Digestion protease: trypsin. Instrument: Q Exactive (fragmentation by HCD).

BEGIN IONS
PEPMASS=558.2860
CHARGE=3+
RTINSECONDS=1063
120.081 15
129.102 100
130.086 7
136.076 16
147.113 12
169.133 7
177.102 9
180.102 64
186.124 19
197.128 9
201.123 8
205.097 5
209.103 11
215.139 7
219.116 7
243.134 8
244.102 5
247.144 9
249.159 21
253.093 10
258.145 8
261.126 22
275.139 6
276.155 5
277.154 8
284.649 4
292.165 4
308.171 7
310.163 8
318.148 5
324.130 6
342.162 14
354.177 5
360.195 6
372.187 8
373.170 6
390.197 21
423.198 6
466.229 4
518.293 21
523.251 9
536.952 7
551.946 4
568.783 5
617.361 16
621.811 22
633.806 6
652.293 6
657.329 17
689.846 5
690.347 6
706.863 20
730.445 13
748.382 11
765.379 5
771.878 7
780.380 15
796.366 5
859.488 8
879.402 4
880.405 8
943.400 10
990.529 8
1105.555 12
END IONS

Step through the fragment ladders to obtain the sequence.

Precursor m/z 558.2860, charge 3+, neutral mass 1671.836 Da.

y ions: C-terminus first, starting mass water plus a proton (19.018):
y1 147.113: +128.095 = K
y2 276.155: +129.042 = E
y3 390.197: +114.042 = N
y4 518.293: +128.096 = K
y5 617.361: +99.068 = V
y6 730.445: +113.084 = L/I
y7 859.488: +129.043 = E
y8 990.529: +131.041 = M
y9 1105.555: +115.026 = D
End of the y ladder to MH+: 567.29 = residues not identified by this step

Reading the b ions from the N-terminus, with a proton (1.007) as the start:
b2 261.126: +260.119 = a gap that fits L/I + M(+15.99), or P + Y (order open)
b3 360.195: +99.069 = V
b(n) 943.400: +583.205 = residues not identified by this step

Given the precursor mass, the b ion at 360.195 and the y ion at 1105.555 break bonds that are 208.10 apart: a gap that fits A + H (order open)

That gives [260.119 Da]V[208.10 Da]DMELVKNEK; these steps do not settle the rest. Any L could be I.

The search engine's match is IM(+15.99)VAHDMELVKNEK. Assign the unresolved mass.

- IM(+15.99): calculated 260.119, observed 260.119
- AH: calculated 208.096, observed 208.10
The whole peptide comes to 1671.832 Da, against 1671.836 measured.

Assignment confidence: 0.99
Interpreted peaks: [(147.11, "y1"), (276.16, "y2"), (390.20, "y3"), (518.29, "y4"), (617.36, "y5"), (730.45, "y6"), (859.49, "y7"), (990.53, "y8"), (1105.56, "y9"), (621.81, "y10^2+"), (657.33, "y11^2+"), (706.86, "y12^2+"), (780.38, "y13^2+"), (261.13, "b2"), (360.20, "b3"), (284.65, "b5^2+"), (342.16, "b6^2+"), (943.40, "b8"), (129.10, "y1-H2O"), (130.09, "y1-NH3"), (258.15, "y2-H2O"), (372.19, "y3-H2O"), (373.17, "y3-NH3"), (748.38, "y13-CH4SO^2+"), (197.13, "b2-CH4SO"), (879.40, "b8-CH4SO"), (690.35, "b12-H2O^2+"), (536.95, "p-CH4SO^3+"), (308.17, "internal VAH"), (318.15, "internal M(+15.99)VA"), (324.13, "internal AHD"), (423.20, "internal VAHD")]